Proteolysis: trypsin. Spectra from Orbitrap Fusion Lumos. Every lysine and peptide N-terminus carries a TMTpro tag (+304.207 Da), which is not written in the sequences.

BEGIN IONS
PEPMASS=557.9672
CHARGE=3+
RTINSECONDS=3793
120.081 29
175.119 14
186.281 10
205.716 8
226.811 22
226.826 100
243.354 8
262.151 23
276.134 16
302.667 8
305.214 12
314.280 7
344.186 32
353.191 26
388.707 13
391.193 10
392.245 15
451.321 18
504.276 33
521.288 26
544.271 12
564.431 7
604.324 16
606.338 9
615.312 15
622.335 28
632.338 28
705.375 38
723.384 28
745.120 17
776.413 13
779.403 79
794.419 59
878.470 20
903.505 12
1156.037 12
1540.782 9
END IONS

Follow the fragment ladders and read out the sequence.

A precursor at m/z 557.9672 with charge 3+ means a neutral mass of 1670.880 Da.

y ions in order from the C-terminus, measured from water plus a proton (19.018):
y1 175.119: +156.101 = R
y2 262.151: +87.032 = S
y3 391.193: +129.042 = E
y4 504.276: +113.083 = L/I
y5 632.338: +128.062 = Q
y6 779.403: +147.065 = F
y7 878.470: +99.067 = V
Gap between the last y ion and the whole peptide (MH+): 793.42 = a stretch of undetermined residues

The b-ion series, read from the N-terminus, with a start of 1.007 (one proton):
b1 392.245: +391.238 = S with the terminal +304.21
b2 521.288: +129.043 = E
b3 622.335: +101.047 = T
b4 723.384: +101.049 = T
b5 794.419: +71.035 = A

The matched peptide reads SETTAVFQLESR and has a calculated mass of 1670.880 Da. The ladders do not distinguish L from I.

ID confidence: 99%
Peak assignments:
175.119: y1+
262.151: y2+
391.193: y3+
504.276: y4+
632.338: y5+
779.403: y6+
878.470: y7+
392.245: b1+
521.288: b2+
622.335: b3+
723.384: b4+
794.419: b5+
615.312: y5-NH3+
604.324: b3-H2O+
705.375: b4-H2O+
776.413: b5-H2O+
276.134: internal-FQ
120.081: immonium F
305.214: whole tag